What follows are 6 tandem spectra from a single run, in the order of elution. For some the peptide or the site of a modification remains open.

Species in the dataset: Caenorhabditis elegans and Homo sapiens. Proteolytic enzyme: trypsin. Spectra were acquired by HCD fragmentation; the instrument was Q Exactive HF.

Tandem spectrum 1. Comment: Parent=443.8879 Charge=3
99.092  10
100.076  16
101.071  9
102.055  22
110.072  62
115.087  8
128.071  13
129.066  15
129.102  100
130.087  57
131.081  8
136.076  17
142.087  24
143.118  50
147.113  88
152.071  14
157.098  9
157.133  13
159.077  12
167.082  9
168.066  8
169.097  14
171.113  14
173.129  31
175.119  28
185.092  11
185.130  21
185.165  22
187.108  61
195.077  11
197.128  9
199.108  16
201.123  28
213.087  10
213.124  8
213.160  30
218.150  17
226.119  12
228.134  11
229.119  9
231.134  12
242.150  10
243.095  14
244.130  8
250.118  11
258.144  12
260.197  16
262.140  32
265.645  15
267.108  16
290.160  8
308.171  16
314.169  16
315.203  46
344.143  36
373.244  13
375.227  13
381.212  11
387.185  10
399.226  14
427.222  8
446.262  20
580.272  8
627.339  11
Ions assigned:
102.055	immonium E
110.072	immonium H
129.102	y1-H2O
130.087	y1-NH3
143.118	a2
147.113	y1
171.113	b2
244.130	y2-H2O
262.140	y2
290.160	b3-H2O
308.171	b3
375.227	y3
387.185	y9+++
446.262	y4
580.272	y9++
Interpretation: GLHETC(+57.02)K(+58.01)ALDK (confidence 70%); alternatively anything else (confidence 30%)

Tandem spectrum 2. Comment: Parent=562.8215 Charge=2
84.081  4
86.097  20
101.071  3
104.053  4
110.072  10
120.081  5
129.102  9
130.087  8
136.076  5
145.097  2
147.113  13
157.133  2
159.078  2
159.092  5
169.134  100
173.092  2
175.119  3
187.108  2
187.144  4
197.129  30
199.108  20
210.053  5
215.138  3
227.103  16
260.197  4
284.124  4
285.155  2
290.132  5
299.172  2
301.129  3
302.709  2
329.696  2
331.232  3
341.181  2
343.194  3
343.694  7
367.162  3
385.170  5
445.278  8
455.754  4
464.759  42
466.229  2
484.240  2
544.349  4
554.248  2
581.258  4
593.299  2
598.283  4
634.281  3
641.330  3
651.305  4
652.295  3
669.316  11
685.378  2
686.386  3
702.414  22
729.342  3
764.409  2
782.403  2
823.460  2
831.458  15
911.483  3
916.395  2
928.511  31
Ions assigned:
84.081	immonium K-NH3
86.097	immonium L/I
129.102	y1-H2O
130.087	y1-NH3
147.113	y1
159.078	int GT
169.134	a2
197.129	b2
199.108	int PE-CO
227.103	int PE
260.197	y2
284.124	int PEG
285.155	int VNA
299.172	int NAI
331.232	y3
343.194	y7-NH3++
385.170	int PEGT
445.278	y4
455.754	y9-H2O++
464.759	y9++
484.240	int PEGTV
544.349	y5
598.283	int PEGTVN
702.414	y7
831.458	y8
911.483	y9-NH3
928.511	y9
Interpretation: PVPEGTVNAIK (confidence 99%)
Chemical formula: C50H85N13O16
Backbone bonds with an ion: 8 of 10
Protein: transketolase (tkt-1, O17759)
Residues: 260-270

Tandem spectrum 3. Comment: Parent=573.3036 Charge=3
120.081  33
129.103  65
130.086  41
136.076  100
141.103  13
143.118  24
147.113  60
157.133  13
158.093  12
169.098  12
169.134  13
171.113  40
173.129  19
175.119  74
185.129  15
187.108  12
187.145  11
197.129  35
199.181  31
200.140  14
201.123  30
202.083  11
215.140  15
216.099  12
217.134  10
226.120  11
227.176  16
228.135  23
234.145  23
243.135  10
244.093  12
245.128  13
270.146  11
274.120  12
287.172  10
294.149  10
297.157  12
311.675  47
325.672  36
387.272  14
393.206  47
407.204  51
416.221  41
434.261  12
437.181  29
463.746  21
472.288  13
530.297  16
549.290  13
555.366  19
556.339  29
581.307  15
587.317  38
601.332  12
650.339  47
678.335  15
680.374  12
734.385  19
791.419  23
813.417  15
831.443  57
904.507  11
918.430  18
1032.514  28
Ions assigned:
129.103	y1-H2O
130.086	y1-NH3
136.076	immonium Y
147.113	y1
200.140	a2
228.135	b2
234.145	y2
325.672	b5++
407.204	b6++
434.261	y4
463.746	b7++
549.290	y5
650.339	b5
678.335	y6
791.419	y7
904.507	y8
Interpretation: VQREHYLLEDSLSK with an M+1 precursor (confidence 99%)
Chemical formula: C75H121N21O25
Backbone bonds with an ion: 9 of 13
Protein: Non-muscle myosin heavy chain II (nmy-2, Q22869)
Residues: 305-318

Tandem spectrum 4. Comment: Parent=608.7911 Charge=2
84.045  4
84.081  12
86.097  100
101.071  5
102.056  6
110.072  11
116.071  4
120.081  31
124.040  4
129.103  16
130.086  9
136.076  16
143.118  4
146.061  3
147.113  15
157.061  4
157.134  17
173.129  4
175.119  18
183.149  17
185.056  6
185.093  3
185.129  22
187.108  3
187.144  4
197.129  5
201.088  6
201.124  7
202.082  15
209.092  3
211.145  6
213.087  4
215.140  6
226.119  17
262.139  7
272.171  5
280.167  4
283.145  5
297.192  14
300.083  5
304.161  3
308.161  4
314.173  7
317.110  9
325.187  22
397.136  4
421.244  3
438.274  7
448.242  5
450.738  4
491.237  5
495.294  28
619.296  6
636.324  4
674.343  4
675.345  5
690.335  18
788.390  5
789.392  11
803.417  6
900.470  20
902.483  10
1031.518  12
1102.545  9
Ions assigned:
84.045	immonium Q-NH3
86.097	immonium L/I
101.071	immonium Q
175.119	y1
185.056	b2-NH3
202.082	b2
300.083	b3-NH3
317.110	b3
397.136	b4-NH3
450.738	y7++
491.237	y3
619.296	y4
690.335	y5
803.417	y6
900.470	y7
Interpretation: SNDPIAQNW(+15.99)R (confidence 75%); alternatively anything else (confidence 25%)

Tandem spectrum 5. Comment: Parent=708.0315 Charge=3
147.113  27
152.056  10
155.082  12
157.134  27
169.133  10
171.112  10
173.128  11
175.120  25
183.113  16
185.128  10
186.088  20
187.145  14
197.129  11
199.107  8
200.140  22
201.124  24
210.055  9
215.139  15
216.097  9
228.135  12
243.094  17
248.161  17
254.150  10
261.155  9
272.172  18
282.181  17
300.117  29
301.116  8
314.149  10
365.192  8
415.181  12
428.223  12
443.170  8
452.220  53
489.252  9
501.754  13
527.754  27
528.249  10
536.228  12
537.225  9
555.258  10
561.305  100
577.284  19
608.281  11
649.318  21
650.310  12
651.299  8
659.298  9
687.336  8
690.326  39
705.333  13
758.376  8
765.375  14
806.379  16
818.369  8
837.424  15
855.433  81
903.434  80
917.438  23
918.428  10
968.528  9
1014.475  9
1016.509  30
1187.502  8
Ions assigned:
147.113	y1
169.133	a2
197.129	b2
216.097	int GTG
248.161	y2
254.150	b3
282.181	int IPA
428.223	y9++
577.284	b11++
687.336	y7
758.376	y8
837.424	y9-H2O
855.433	y9
917.438	b9
968.528	y10
1016.509	b10
Interpretation: VPGINGDTYVHIPAGTGSHTK with an M+1 precursor (confidence 99%)
Chemical formula: C93H145N27O30
Backbone bonds with an ion: 10 of 20
Protein: DnaJ homolog dnj-10 (dnj-10, Q8TA83)
Residues: 321-341

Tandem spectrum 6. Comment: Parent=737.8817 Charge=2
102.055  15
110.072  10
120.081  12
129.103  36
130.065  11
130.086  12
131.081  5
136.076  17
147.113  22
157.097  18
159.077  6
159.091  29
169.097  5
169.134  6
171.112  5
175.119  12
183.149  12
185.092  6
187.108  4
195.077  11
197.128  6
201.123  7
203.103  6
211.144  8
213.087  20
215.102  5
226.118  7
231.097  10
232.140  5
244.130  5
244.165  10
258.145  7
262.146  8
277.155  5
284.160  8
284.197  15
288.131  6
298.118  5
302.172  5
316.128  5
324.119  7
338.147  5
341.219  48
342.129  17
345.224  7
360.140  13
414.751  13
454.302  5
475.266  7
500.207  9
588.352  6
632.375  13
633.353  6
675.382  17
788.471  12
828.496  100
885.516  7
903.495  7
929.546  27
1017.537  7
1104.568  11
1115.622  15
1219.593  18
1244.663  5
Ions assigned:
102.055	a1
159.091	immonium W
175.119	y1
203.103	a2
213.087	b2-H2O
231.097	b2
232.140	y2
342.129	b3-H2O
345.224	y3
360.140	b3
414.751	y7++
632.375	y5
828.496	y7
929.546	y8
1115.622	y9
1244.663	y10
Interpretation: ETEWTPVTK(+58.01)LGR (confidence 75%); alternatively anything else (confidence 25%)